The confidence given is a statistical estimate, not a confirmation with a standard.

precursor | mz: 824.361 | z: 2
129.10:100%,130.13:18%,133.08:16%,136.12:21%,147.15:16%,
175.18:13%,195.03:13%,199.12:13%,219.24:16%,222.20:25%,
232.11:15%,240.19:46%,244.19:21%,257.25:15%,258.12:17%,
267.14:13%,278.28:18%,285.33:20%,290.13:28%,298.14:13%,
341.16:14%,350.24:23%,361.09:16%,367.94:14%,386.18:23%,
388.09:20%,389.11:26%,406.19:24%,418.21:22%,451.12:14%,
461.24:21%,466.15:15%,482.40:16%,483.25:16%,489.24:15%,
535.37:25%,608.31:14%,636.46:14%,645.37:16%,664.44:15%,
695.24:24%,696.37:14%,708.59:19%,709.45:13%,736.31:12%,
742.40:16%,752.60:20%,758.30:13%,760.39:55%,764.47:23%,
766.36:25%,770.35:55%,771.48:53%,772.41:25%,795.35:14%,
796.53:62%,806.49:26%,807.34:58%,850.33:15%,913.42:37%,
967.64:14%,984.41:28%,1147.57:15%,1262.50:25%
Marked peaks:
147.15	y1
278.28	y2
406.19	y3
535.37	y4
695.24	y5
766.36	y6
913.42	y7
984.41	y8
1147.57	y9
1262.50	y10
258.12	b2
386.18	b3
129.10	y1-H2O
240.19	b2-H2O
136.12	immonium Y
Match: EKQDYAFAC(+57.02)EQMK 98%
Bonds covered: 11 of 12; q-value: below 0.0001; Order taken from the database: E1-K2

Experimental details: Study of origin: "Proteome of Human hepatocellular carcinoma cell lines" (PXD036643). The biological material was derived from Homo sapiens. The sample: run type: fraction series; strain: HCCLM3; material: cultured cells; health: hepatocellular carcinoma; medium: DMEM with 10% fetal bovine serum; extract: whole-cell lysate tryptic peptides, high-pH reversed-phase fractionated; fraction: 2. Proteins were proteolysed with trypsin. The measurements used Q Exactive HF as the mass spectrometer and HCD for fragmentation. Fragment tolerance: 0.5 m/z.